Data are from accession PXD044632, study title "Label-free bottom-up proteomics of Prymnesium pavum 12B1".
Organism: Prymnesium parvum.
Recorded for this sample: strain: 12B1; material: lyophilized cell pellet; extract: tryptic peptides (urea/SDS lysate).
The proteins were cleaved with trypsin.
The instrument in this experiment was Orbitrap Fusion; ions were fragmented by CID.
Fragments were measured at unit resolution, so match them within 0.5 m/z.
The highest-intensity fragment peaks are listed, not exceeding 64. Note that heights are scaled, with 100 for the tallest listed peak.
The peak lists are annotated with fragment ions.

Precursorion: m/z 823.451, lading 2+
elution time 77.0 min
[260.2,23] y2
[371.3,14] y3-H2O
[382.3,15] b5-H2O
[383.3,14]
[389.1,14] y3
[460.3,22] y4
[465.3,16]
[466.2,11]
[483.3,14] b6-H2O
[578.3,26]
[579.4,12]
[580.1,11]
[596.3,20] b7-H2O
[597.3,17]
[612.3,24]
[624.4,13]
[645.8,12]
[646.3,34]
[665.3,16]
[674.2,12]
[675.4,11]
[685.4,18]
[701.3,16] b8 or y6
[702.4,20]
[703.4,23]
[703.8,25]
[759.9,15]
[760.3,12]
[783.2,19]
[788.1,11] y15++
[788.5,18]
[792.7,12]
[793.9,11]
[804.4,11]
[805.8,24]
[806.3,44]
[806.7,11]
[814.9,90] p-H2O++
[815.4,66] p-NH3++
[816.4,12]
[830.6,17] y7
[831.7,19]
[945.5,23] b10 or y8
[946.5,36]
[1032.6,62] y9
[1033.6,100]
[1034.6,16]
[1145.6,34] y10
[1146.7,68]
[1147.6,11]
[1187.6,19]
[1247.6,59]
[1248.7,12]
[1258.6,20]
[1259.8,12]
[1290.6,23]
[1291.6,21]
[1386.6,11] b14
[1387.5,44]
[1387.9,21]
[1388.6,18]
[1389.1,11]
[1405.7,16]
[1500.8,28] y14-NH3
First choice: AGLGTTLSDEKLAELK
ID confidence: almost certain
Molecular formula: C71H124N18O26
Backbone bonds with an ion: 7 of 15
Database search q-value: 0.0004
Measured neutral mass: 1644.887 Da